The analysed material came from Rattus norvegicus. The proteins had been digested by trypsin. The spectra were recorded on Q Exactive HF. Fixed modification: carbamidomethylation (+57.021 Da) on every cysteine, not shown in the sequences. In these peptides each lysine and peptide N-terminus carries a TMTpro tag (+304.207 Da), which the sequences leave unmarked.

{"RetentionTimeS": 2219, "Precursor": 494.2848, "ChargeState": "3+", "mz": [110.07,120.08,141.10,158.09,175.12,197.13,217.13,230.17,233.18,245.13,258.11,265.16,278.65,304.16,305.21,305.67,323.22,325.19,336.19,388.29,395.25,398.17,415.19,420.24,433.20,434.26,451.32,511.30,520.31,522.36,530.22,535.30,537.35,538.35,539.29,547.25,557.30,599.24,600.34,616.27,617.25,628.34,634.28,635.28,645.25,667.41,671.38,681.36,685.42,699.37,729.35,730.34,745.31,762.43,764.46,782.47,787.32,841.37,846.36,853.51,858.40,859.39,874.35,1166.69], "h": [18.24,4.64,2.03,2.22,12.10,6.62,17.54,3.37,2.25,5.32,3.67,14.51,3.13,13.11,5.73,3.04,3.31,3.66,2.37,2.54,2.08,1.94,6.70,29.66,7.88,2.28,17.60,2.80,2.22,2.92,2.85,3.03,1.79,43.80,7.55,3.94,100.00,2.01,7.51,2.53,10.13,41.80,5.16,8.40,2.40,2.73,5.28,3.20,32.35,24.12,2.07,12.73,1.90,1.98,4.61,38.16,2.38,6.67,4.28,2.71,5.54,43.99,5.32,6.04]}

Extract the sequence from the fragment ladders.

Charge 3+ and m/z 494.2848 put the neutral mass of the precursor at 1479.833 Da.

The y series is read from the C-terminus and starts from water plus a proton (19.018):
y1 451.32: +432.30 = K(+304.21)
y2 538.35: +87.03 = S
y3 685.42: +147.07 = F
y4 782.47: +97.05 = P
y5 853.51: +71.04 = A
Gap between the last y ion and the whole peptide (MH+): 627.33 = a gap that fits H + W, after taking off the terminal +304.21 (order open)

b ions: N-terminus first, starting mass one proton (1.007):
b1 420.24: +419.23 = perhaps D, after taking off the terminal +304.21
b2 557.30: +137.06 = H
b3 628.34: +71.04 = A
b4 699.37: +71.03 = A

Combined: {419.23}HAAPFSK. These steps give only the mass of each gap.

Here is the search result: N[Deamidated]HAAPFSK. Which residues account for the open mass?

Gap 419.23 -> [TMTpro]-N[Deamidated] (419.234)
Calculated mass 1479.833 Da; observed 1479.833 Da.

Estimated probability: 0.99
Assignments: 110.07 [imm. H], 120.08 [imm. F], 217.13 [int. PF-CO], 245.13 [int. PF], 305.21 [cleaved tag], 305.67 [b3-H2O(2+)], 420.24 [b1], 451.32 [y1], 538.35 [y2], 539.29 [b2-H2O], 557.30 [b2], 600.34 [a3], 628.34 [b3], 667.41 [y3-H2O], 671.38 [a4], 681.36 [b4-H2O], 685.42 [y3], 699.37 [b4], 764.46 [y4-H2O], 782.47 [y4], 853.51 [y5]